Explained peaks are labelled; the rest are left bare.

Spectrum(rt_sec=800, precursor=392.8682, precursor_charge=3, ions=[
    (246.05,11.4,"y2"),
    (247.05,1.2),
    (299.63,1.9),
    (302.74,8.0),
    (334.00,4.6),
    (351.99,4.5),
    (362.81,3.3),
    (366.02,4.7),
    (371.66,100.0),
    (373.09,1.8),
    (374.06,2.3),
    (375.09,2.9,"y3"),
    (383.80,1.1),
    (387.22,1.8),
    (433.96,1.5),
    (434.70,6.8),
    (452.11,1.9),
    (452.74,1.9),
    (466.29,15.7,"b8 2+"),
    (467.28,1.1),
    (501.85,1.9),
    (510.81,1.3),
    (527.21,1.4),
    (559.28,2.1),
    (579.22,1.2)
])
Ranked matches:
  RGRVEGM(ox)EAR: very strong, 99%
Mass error: -0.1 ppm
Share of listed intensity explained: 16%
Bond coverage: 2 of 9
From protein: Elongation factor G (fusA, A0A7V9ZAA2)
Protein positions: 626-635
Measured neutral mass: 1175.583 Da
Residues the ladder does not order: R1-M7, A9-R10

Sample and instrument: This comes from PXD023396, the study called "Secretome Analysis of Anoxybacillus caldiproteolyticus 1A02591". The sample was taken from Thermaerobacillus caldiproteolyticus. Experimental condition: strain: 1A02591; material: culture supernatant (secretome); medium: casein medium (0.3% casein, 0.2% yeast extract, artificial seawater, pH 7.5); time: 12 h growth at 55°C; extract: TCA/acetone precipitated proteins, trypsin digest; genome: JAEILW000000000. The peptides result from digestion with trypsin. Fragmentation was carried out by CID, with LTQ Orbitrap Elite as the instrument. Fragment m/z values are accurate only to about 0.5.